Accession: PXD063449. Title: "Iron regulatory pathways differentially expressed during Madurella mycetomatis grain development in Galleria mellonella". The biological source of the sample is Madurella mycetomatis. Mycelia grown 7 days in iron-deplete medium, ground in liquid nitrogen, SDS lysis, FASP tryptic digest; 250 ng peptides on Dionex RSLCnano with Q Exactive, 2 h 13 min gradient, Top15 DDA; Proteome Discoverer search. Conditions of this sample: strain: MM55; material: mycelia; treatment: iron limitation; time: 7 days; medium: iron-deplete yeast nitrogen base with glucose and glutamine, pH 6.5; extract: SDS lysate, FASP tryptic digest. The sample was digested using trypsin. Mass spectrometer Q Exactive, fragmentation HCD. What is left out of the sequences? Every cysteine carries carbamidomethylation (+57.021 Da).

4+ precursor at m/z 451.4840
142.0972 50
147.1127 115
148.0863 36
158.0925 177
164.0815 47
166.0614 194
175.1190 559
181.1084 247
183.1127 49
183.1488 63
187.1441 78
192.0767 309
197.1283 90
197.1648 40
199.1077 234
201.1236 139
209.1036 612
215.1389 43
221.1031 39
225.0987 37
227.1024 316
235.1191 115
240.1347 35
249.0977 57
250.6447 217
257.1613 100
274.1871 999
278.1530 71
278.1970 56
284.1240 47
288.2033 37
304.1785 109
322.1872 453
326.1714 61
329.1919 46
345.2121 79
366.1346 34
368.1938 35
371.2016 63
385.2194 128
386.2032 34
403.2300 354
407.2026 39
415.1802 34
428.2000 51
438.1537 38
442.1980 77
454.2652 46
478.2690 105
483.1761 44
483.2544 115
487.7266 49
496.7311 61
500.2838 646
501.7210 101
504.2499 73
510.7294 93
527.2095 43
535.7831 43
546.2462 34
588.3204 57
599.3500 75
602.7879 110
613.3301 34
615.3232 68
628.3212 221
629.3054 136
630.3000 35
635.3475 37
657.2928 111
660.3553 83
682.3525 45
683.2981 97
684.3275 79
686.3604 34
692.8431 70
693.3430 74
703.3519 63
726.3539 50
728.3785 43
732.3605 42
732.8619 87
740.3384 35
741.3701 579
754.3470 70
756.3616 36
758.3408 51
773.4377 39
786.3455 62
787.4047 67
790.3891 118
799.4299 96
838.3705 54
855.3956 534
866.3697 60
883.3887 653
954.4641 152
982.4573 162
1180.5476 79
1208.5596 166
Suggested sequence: IAHPEGQDRAEVPEVR
Confidence in the match: 99%
Modified residues: none
Formula: C76H123N25O26
Calculated mass: 1801.9071 Da
Error: -0.1 ppm
Source protein: Woronin body major protein (MMYC01_210420, A0A175VPL2)
Taxon: Madurella mycetomatis
Measured neutral mass: 1801.907 Da
Assigned peaks: 175.1190 -> y1 | 274.1871 -> y2 | 403.2300 -> y3 | 500.2838 -> y4 | 250.6447 -> y4++ | 599.3500 -> y5 | 799.4299 -> y7 | 478.2690 -> y8++ | 535.7831 -> y9++ | 628.3212 -> y11++ | 692.8431 -> y12++ | 741.3701 -> y13++ | 322.1872 -> b3 | 602.7879 -> b11++ | 158.0925 -> y1-NH3 | 257.1613 -> y2-NH3 | 385.2194 -> y3-H2O | 386.2032 -> y3-NH3 | 483.2544 -> y4-NH3 | 684.3275 -> y12-NH3++ | 732.3605 -> y13-H2O++ | 732.8619 -> y13-NH3++ | 304.1785 -> b3-H2O | 756.3616 -> b14-H2O++ | 181.1084 -> int(AH-CO) | 197.1283 -> int(VP) | 199.1077 -> int(PE-CO) | 209.1036 -> int(AH) | 227.1024 -> int(PE) | 235.1191 -> int(HP) | 284.1240 -> int(PEG) | 326.1714 -> int(EVP) | 527.2095 -> int(PEGQD) | 693.3430 -> y12++ 13C